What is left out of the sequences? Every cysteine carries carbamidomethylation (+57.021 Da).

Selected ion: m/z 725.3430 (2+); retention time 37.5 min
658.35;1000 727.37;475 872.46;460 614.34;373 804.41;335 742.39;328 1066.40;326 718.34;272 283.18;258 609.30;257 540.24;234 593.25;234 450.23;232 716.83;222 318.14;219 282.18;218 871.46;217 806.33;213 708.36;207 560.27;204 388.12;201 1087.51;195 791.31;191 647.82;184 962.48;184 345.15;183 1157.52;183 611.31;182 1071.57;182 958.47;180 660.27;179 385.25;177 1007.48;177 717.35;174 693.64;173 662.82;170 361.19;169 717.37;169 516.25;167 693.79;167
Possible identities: {"GGFTEESQPGVWR": 0.90}
Modified residues: none | Precursor mass error: +2.1 ppm | Share of listed intensity explained: 17% | Bonds covered: 5 of 12 | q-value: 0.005 | Protein: E3 ubiquitin-protein ligase pellino homolog 2 (PELI2, Q9HAT8) | Protein positions: 197-209 | Protein's organism: Homo sapiens | Precursor neutral mass: 1448.671 Da
What each peak is:
658.35;1000(n/a) 727.37;475(n/a) 872.46;460(n/a) 614.34;373(y5) 804.41;335(n/a) 742.39;328(y6) 1066.40;326(n/a) 718.34;272(n/a) 283.18;258(n/a) 609.30;257(n/a) 540.24;234(n/a) 593.25;234(n/a) 450.23;232(n/a) 716.83;222(p-NH3^2) 318.14;219(n/a) 282.18;218(n/a) 871.46;217(n/a) 806.33;213(n/a) 708.36;207(n/a) 560.27;204(n/a) 388.12;201(n/a) 1087.51;195(y9) 791.31;191(n/a) 647.82;184(n/a) 962.48;184(n/a) 345.15;183(b4-H2O) 1157.52;183(n/a) 611.31;182(n/a) 1071.57;182(n/a) 958.47;180(y8) 660.27;179(n/a) 385.25;177(n/a) 1007.48;177(n/a) 717.35;174(n/a) 693.64;173(n/a) 662.82;170(n/a) 361.19;169(y2) 717.37;169(n/a) 516.25;167(n/a) 693.79;167(n/a)

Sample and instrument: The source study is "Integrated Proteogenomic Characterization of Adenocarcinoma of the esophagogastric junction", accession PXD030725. The sample analysed here came from Homo sapiens. Experimental condition: material: esophagogastric junction tissue. Proteolytic enzyme: trypsin. The data come from autoflex.